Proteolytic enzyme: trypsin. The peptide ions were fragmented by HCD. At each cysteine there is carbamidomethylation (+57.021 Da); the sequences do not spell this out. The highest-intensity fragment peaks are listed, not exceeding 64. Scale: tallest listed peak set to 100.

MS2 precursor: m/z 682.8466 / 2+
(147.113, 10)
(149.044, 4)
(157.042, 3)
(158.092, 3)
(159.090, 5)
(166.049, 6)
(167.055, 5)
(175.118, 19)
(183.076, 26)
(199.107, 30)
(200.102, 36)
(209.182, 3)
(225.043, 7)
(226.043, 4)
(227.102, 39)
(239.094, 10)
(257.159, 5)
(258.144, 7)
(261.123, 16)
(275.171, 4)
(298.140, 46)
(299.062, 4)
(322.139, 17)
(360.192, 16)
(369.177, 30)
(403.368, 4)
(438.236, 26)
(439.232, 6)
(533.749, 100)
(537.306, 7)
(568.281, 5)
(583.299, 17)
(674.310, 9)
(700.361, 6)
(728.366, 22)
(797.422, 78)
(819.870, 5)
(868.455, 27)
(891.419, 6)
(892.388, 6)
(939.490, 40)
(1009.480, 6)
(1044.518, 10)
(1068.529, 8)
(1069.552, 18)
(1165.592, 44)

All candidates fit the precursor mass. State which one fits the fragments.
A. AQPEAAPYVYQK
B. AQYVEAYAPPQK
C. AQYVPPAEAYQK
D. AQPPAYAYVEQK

Option: A; peptide: AQPEAAPYVYQK. Matched b and y ions: 13 for A, 5 for B, 6 for C and 6 for D.

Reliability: 0.99
Fragment assignments: 797.422 = y_6, 298.140 = internal-PEA, 1165.592 = y_10, 939.490 = y_8, 227.102 = internal-PE, 200.102 = b_2, 199.107 = internal-PE-CO, 369.177 = internal-PEAA, 868.455 = y_7, 438.236 = y_3, 183.076 = b_2-NH3, 583.299 = y_10 2+, 360.192 = internal-PYV, 261.123 = internal-PY, 147.113 = y_1, 1068.529 = y_9, 537.306 = y_4, 258.144 = y_2-NH3, 700.361 = y_5, 568.281 = b_6, 257.159 = y_2-H2O, 275.171 = y_2